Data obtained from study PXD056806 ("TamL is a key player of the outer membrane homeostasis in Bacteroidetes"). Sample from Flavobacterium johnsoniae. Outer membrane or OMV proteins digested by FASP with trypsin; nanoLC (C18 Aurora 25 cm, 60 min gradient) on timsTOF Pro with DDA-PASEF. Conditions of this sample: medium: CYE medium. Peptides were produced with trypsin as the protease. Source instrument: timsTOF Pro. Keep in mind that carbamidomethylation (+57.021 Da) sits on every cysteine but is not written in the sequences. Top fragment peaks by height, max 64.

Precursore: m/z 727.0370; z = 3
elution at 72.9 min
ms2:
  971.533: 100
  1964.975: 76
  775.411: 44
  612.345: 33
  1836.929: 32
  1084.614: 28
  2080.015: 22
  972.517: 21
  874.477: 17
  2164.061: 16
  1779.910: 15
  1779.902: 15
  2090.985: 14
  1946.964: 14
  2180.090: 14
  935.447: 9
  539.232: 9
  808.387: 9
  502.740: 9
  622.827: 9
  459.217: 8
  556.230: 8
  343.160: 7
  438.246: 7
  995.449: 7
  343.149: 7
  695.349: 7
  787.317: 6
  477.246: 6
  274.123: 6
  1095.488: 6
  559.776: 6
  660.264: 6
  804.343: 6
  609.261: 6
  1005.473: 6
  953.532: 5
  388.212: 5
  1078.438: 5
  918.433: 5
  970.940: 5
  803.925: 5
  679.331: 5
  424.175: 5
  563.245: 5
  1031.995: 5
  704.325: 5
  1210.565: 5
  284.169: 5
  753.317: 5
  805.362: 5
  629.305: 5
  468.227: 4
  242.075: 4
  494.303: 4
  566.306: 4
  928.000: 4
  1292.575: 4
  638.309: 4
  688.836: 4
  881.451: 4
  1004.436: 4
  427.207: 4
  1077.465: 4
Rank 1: VNEGSSFTLCLPVYGSAIHK (very high)
Elemental formula: C97H151N25O30S; Precursor mass error: +5.1 ppm; Bonds covered: 10 of 19; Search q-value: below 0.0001
Peak assignments: internal-LC = 274.12; y_2 = 284.17; b_3 = 343.16; y_7++ = 388.21; b_6-H2O = 556.23; y_6 = 612.35; y_11++ = 622.83; y_7 = 775.41; b_8-H2O = 804.34; y_8 = 874.48; y_16-H2O++ = 881.45; b_9-NH3 = 918.43; b_9 = 935.45; y_9-H2O = 953.53; y_9 = 971.53; y_19-NH3++ = 1032.00; b_10-H2O = 1077.47; b_10-NH3 = 1078.44; y_10 = 1084.61; b_10 = 1095.49; y_16 = 1779.91; y_17 = 1836.93; y_19 = 2080.02